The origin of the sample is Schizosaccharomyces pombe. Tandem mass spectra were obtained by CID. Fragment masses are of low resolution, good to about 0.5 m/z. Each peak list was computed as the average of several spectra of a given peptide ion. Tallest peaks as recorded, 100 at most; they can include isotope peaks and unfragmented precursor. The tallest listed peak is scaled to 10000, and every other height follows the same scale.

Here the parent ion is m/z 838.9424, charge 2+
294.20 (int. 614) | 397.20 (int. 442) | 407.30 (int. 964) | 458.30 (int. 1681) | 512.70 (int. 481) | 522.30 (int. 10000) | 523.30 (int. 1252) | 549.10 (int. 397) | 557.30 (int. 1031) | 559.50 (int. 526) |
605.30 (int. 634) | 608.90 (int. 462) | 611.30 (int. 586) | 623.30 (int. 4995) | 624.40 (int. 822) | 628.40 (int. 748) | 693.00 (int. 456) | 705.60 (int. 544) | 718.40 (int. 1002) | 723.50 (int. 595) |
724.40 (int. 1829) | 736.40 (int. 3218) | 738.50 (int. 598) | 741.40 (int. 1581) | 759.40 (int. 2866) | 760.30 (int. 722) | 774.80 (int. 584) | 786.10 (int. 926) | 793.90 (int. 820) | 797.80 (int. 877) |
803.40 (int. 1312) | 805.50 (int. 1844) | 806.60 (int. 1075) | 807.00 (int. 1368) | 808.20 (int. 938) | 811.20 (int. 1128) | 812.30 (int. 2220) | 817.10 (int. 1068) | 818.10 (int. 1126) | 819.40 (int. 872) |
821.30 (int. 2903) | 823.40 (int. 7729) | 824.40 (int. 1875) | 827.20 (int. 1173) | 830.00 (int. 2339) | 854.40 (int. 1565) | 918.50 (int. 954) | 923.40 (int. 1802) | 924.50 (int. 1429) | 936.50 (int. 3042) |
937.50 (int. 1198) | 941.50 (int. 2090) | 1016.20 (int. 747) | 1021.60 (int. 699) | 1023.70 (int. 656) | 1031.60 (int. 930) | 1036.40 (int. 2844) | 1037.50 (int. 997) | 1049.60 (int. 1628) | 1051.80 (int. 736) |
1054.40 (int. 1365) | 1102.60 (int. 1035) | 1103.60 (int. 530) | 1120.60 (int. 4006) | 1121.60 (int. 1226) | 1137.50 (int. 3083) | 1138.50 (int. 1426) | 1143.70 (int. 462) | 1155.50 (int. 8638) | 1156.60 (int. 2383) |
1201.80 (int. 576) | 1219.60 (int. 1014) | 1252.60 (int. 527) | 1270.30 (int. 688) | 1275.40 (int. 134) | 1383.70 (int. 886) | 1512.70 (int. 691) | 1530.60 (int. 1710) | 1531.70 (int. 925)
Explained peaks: [(294.20, "y(2)"), (407.30, "y(3)"), (522.30, "y(4)"), (623.30, "y(5)"), (736.40, "y(6)"), (823.40, "y(7)"), (936.50, "y(8)"), (1049.60, "y(9)"), (1120.60, "y(10)"), (1219.60, "y(11)"), (458.30, "b(4)"), (557.30, "b(5)"), (628.40, "b(6)"), (741.40, "b(7)"), (854.40, "b(8)"), (941.50, "b(9)"), (1155.50, "b(11)"), (1383.70, "b(13)"), (605.30, "y(5)-H2O"), (718.40, "y(6)-H2O"), (918.50, "y(8)-H2O"), (1031.60, "y(9)-H2O"), (1102.60, "y(10)-H2O"), (1201.80, "y(11)-H2O"), (611.30, "b(6)-NH3"), (723.50, "b(7)-H2O"), (923.40, "b(9)-H2O"), (1252.60, "b(12)-H2O"), (1512.70, "b(14)-H2O"), (724.40, "b(7)-NH3 or y(13)^2"), (830.00, "prec-H2O^2"), (523.30, "y(4) iso1"), (624.40, "y(5) iso1"), (824.40, "y(7) iso1"), (937.50, "y(8) iso1"), (1121.60, "y(10) iso1"), (1156.60, "b(11) iso1")]
Top hit: DDNLVALLSLTDLM[+15.9949]K (99%)
Mods: oxidation on M14
Chemical formula: C72H125N17O26S
Calculated monoisotopic mass: 1675.8702 Da
Matched intensity: 63%
Protein's organism: Schizosaccharomyces pombe
Stretches of unproven order: D1-L4, M14-K15